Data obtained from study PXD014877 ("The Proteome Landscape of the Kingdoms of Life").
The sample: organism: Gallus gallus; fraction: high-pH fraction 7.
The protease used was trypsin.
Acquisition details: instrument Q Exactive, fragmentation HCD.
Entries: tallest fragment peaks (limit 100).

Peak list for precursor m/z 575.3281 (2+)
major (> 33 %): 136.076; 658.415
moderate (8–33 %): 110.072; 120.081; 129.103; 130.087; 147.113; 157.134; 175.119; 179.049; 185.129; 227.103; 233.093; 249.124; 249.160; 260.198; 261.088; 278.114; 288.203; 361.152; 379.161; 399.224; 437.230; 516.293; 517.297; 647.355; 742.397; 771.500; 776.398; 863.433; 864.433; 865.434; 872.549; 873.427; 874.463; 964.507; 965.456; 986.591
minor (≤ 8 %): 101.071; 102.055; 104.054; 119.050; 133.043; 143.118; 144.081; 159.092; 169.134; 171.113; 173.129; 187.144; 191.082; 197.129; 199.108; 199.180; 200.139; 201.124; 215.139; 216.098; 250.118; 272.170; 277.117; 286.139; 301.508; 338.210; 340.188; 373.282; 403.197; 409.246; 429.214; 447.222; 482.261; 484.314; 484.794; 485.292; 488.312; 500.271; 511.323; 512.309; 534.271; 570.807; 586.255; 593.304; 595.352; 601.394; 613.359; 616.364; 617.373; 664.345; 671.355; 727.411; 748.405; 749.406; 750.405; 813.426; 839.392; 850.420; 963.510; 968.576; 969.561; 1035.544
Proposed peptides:
* YNTLGLDIIK	99%
PTMs: none; Chemical formula: C53H88N12O16; Calculated mass: 1148.6441 Da; Precursor error: -2.2 ppm; Intensity explained: 36%; Bond coverage: 9 of 9; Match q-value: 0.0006; Source protein: UDP-glucose ceramide glucosyltransferase-like 1 (UGGT2, A0A8V0XQS7); Position in protein: 887-896; Measured neutral mass: 1148.642 Da; Residues whose order the peaks leave open: none
Ions assigned: 129.10 is y1-H2O+, 130.09 is y1-NH3+, 136.08 is Y immonium, 147.11 is y1+, 250.12 is a2+, 260.20 is y2+, 261.09 is b2-NH3+, 278.11 is b2+, 286.14 is int(GLD), 361.15 is b3-H2O+, 373.28 is y3+, 379.16 is b3+, 399.22 is int(LGLD), 484.79 is y9-H2O++, 485.29 is y9-H2O++ isotope, 488.31 is y4+, 601.39 is y5+, 658.42 is y6+, 771.50 is y7+, 872.55 is y8+, 968.58 is y9-H2O+, 969.56 is y9-NH3+, 986.59 is y9+